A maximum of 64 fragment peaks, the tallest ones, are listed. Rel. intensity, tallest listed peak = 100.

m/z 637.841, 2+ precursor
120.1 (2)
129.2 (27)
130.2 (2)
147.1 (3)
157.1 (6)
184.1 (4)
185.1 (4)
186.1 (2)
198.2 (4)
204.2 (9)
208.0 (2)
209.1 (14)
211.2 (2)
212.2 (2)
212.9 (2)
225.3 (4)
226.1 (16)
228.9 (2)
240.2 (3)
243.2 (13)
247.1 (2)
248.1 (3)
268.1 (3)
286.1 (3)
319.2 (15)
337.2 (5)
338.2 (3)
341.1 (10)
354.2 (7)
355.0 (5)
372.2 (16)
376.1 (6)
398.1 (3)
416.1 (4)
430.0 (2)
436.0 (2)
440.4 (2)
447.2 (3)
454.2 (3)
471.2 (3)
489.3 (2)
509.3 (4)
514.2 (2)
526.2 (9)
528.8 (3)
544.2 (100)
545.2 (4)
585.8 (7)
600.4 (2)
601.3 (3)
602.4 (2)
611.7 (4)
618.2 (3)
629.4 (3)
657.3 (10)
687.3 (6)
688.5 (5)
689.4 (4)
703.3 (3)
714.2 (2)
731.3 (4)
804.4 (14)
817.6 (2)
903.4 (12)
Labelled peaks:
| m/z | ion |
|---|---|
| 147.1 | y1 |
| 204.2 | y2 |
| 319.2 | y3 |
| 447.2 | y4 |
| 544.2 | y5 |
| 657.3 | y6 |
| 804.4 | y7 |
| 903.4 | y8 |
| 243.2 | b2 |
| 372.2 | b3 |
| 471.2 | b4 |
| 618.2 | b5 |
| 731.3 | b6 |
| 129.2 | y1-H2O |
| 526.2 | y5-H2O |
| 226.1 | b2-NH3 |
| 354.2 | b3-H2O |
| 454.2 | b4-NH3 |
| 600.4 | b5-H2O |
| 601.3 | b5-NH3 |
| 120.1 | imm F |
| 545.2 | y5 isotope |
Plausible peptides: {"NKEVFIPQDGK": "99%"}
PTMs: none | Chemical formula: C57H91N15O18 | Calculated mass: 1273.6667 Da | Backbone bonds with an ion: 9 of 10 | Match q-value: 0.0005 | Measured neutral mass: 1273.667 Da

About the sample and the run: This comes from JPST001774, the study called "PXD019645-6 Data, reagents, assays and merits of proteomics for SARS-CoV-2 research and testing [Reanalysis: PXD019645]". Proteolysis was carried out with trypsin. The instrument in this experiment was Orbitrap Fusion Lumos. Fragments were measured at unit resolution, so match them within 0.5 m/z.